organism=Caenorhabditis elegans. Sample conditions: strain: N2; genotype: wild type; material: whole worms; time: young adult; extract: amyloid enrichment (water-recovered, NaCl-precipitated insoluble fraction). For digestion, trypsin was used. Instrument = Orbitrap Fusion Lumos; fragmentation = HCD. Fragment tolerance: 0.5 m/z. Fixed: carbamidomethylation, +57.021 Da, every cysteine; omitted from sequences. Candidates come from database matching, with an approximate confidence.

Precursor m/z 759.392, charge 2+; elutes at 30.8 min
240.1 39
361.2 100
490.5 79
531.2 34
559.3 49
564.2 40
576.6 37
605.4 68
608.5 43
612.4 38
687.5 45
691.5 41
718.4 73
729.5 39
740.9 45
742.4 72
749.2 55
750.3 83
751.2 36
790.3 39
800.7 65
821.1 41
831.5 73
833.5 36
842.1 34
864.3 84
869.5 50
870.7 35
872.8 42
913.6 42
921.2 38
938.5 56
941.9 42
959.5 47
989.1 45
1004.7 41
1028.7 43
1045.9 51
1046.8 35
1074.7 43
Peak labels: y2 (361.2) | y3 (490.5) | y4 (605.4) | y5 (718.4) | y6 (831.5) | y7 (959.5) | y8 (1074.7) | b2 (240.1) | b5 (559.3) | b6 (687.5) | b8 (913.6) | b9 (1028.7) | prec-H2O(2+) (750.3)
Suggested sequence: [Gln->pyro-Glu]-QKGFDKIIDEWR
How sure: near certain, 99%
PTMs: cyclisation to pyroglutamate on the N-terminus
Elemental formula: C70H104N18O20
Theoretical neutral mass: 1516.7674 Da
Protein match: Myosin-4 (unc-54, P02566)
Taxon: Caenorhabditis elegans
Order taken from the database: Q1-K2, G3-F4, W11-R12